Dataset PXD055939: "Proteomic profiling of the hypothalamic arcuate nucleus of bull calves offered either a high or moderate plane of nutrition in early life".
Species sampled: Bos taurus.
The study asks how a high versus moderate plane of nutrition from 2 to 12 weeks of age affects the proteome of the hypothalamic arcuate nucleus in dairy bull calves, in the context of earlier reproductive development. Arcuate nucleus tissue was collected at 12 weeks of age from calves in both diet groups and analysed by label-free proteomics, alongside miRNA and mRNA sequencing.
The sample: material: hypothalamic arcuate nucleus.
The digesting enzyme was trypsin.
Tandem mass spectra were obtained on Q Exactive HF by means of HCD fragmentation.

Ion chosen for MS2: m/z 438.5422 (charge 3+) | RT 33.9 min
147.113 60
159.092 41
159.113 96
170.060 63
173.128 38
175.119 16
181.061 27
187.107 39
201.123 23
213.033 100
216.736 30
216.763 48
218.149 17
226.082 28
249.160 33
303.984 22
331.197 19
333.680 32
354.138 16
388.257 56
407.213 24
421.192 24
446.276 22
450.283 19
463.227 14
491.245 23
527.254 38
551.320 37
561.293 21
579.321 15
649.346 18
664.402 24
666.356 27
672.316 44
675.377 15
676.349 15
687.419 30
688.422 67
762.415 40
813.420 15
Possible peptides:
1) ENQEFSEFRK: near certain
Modifications: none | Calculated mass: 1312.6048 Da | Precursor mass error: -0.0 ppm | Share of listed intensity explained: 21% | Bond coverage: 5 of 9 | From protein: Glioblastoma amplified sequence (NIPSNAP2, Q3SWX4) | Species: Bos taurus | Neutral mass: 1312.605 Da | Residues the ladder does not order: E1-E4, F8-R9
Assigned peaks:
147.113  y1
527.254  y8-NH3++
333.680  y5++
226.082  b2-H2O
666.356  y5
407.213  y6++
450.283  y3
354.138  b3-H2O
813.420  y6
579.321  y4
463.227  y7-NH3++